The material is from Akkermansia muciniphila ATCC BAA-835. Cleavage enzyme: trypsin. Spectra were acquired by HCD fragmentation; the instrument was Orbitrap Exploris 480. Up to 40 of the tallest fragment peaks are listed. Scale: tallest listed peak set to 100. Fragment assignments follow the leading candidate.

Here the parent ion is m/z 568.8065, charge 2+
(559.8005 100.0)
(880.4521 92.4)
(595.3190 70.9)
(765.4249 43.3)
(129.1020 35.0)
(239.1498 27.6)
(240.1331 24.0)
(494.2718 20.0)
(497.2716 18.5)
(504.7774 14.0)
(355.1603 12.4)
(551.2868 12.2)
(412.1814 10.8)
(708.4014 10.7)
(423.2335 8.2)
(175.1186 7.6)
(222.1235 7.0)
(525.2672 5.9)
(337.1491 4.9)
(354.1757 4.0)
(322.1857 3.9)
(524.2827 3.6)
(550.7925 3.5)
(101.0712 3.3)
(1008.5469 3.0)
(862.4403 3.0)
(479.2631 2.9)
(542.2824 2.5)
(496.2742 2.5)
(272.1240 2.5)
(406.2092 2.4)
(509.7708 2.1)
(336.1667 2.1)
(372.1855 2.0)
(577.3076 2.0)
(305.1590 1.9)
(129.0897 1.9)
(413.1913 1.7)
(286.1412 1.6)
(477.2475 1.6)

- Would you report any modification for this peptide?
  No.

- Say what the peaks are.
  a1+ (101.0712), y1+ (175.1186), b2-H2O+ (239.1498), b2-NH3+ (240.1331), DGI internal (286.1412), y2-NH3+ (305.1590), y2+ (322.1857), b3-H2O+ (354.1757), b3-NH3+ (355.1603), b3+ (372.1855), y3-NH3+ (406.2092), b4-NH3+ (412.1814), y3+ (423.2335), y4-NH3+ (477.2475), y4+ (494.2718), y9++ (504.7774), b5-H2O+ (524.2827), b5-NH3+ (525.2672), parent-H2O++ (559.8005), y5-H2O+ (577.3076), y5+ (595.3190), y6+ (708.4014), y7+ (765.4249), y8-H2O+ (862.4403), y8+ (880.4521), y9+ (1008.5469)

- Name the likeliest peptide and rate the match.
  QKDGITATFR (confident, 99%)

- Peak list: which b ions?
  b3.

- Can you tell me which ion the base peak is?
  For m/z 559.8005, the assignment is parent-H2O++: the whole peptide after loss of water.

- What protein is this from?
  Carbamoyl phosphate synthase large chain (carB, B2UPH5), residues 514 to 523.

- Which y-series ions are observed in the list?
  y1, y2, y3, y4, y5, y6, y7, y8 and y9.